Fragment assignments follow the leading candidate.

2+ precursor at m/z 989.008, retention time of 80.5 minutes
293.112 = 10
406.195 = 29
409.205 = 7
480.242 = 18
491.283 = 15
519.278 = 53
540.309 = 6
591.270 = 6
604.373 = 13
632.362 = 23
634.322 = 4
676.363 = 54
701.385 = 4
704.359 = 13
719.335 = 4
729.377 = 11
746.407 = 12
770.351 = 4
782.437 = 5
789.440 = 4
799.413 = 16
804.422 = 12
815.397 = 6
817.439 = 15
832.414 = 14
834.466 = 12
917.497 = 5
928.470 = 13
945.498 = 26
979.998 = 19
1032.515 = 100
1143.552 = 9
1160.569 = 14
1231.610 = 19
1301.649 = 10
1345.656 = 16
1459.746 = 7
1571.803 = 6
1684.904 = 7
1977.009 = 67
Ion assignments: 293.112 (b2); 406.195 (b3); 409.205 (y3); 480.242 (y4); 491.283 (a4); 519.278 (b4); 632.362 (b5); 676.363 (y6); 729.377 (b6-NH3); 746.407 (b6); 804.422 (y7); 817.439 (b7); 928.470 (b8-NH3); 945.498 (b8); 979.998 (prec-H2O++); 1032.515 (y9); 1143.552 (y10-NH3); 1160.569 (y10); 1231.610 (y11); 1301.649 (b11); 1345.656 (y12); 1571.803 (y14); 1684.904 (y15); 1977.009 (prec)
Shortlist:
1. YELLINAQPMQPVADFK	confident
Elemental formula: C91H141N21O26S
Theoretical neutral mass: 1976.0077 Da
Intensity explained: 82%
Residues whose order the peaks leave open: Y1-E2, P9-M10, P12-V13, D15-K17

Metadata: Protein digestion was performed with trypsin. Spectrometer: timsTOF Pro.